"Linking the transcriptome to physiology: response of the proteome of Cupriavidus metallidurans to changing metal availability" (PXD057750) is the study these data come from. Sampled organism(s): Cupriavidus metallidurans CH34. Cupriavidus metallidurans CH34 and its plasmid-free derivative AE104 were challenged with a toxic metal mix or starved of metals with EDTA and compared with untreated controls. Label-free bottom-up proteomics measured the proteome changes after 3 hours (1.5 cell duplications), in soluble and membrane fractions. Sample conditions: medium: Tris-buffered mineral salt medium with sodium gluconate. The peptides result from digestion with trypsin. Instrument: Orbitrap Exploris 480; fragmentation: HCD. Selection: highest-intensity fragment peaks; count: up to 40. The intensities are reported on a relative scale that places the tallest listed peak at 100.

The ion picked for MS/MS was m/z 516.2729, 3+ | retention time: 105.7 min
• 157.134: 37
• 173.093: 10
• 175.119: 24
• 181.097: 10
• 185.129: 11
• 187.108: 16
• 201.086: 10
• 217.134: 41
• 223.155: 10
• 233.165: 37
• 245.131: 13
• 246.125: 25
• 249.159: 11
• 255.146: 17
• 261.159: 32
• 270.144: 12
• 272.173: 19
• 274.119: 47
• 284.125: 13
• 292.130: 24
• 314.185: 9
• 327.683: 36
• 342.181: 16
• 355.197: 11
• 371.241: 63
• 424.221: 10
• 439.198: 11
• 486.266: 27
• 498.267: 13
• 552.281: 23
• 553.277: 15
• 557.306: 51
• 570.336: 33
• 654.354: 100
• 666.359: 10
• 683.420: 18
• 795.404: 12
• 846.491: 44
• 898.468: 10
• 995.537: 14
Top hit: IFYQPPFPADVPR (prob. 99%)
Modifications: none
Formula: C76H107N17O18
Calculated monoisotopic mass: 1545.7980 Da
Cleavages seen: 10 of 12
Order taken from the database: I1-F2, P6-F7
Fragment ions:
- y1, 175.119
- y2, 272.173
- y3, 371.241
- y4, 486.266
- y5, 557.306
- y6, 654.354
- y6²⁺, 327.683
- y8, 898.468
- y9, 995.537
- y9²⁺, 498.267
- b2, 261.159
- b3, 424.221
- b4, 552.281
- y2-NH3, 255.146
- a2, 233.165
- int PF-CO, 217.134
- int PF, 245.131
- int PAD, 284.125
- int YQ, 292.130
- int PPF, 342.181
- int FYQ, 439.198